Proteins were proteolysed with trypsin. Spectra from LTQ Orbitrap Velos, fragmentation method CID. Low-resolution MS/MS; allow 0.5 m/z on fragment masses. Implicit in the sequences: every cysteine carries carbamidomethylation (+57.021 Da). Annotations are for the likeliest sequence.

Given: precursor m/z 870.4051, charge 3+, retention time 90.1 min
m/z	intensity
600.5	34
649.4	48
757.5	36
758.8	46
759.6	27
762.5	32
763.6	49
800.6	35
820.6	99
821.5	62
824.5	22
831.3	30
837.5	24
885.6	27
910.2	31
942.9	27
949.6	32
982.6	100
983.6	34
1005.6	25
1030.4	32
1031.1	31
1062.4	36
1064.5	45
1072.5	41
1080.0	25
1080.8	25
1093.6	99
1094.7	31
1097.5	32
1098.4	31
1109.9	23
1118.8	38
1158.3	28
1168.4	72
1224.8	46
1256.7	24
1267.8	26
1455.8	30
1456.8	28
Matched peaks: y6 600.5, y7 763.6, y8 820.6, y9 949.6, y10 1064.5, y11 1224.8, y13 2+ 758.8, y20 2+ 1158.3, b9 1093.6, b10 1256.7, b13 2+ 831.3, b16 2+ 1005.6, b17 2+ 1062.4, b18 2+ 1118.8, b19 2+ 1168.4, b18-H2O 2+ or b18-NH3 2+ 1109.9, y8 13C 821.5, b9 13C 1094.7
Hits:
#1 FFTFDHQAVYECDEGYILVGAK (99%)
Modifications: only the fixed ones
Elemental formula: C121H169N27O36S
Calculated monoisotopic mass: 2608.1944 Da
Mass error: -0.4 ppm
Explained intensity: 52%
Bonds covered: 12 of 21
Measured neutral mass: 2608.193 Da